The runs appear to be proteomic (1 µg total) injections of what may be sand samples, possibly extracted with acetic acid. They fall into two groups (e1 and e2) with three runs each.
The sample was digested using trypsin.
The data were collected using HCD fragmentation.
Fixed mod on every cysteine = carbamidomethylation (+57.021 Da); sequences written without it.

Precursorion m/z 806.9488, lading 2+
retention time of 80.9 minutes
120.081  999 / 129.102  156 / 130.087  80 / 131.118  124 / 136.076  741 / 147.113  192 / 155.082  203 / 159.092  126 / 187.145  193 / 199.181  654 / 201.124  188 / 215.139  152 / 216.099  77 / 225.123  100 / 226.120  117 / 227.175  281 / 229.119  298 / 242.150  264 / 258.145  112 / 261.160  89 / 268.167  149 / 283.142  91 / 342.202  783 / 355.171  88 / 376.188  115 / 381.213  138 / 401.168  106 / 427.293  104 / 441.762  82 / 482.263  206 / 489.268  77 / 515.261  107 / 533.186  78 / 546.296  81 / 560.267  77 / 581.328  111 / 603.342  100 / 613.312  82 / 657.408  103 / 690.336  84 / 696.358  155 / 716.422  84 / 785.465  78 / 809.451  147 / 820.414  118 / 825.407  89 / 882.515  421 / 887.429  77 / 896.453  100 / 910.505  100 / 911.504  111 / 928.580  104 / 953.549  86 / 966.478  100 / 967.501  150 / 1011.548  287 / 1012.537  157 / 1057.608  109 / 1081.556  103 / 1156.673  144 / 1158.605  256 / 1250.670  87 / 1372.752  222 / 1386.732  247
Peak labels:
* 147.113 = y1
* 381.213 = y3
* 482.263 = y4
* 581.328 = y5
* 696.358 = y6
* 809.451 = y7
* 910.505 = y8
* 1011.548 = y9
* 1158.605 = y10
* 1386.732 = y12
* 227.175 = b2
* 342.202 = b3
* 129.102 = y1-H2O
* 130.087 = y1-NH3
* 199.181 = a2
* 187.145 = TI-CO internal
* 201.124 = VT internal
* 215.139 = TI internal
* 229.119 = ID internal
* 261.160 = LF internal
* 376.188 = DLF internal
* 120.081 = imm. F
* 911.504 = y8 M+1
Possible peptides:
  IIDLFTTIDVTSFK, probability 0.99
Mods: none; Monoisotopic mass: 1611.8760 Da; Bond coverage: 11 of 13; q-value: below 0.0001; Order taken from the database: S12-F13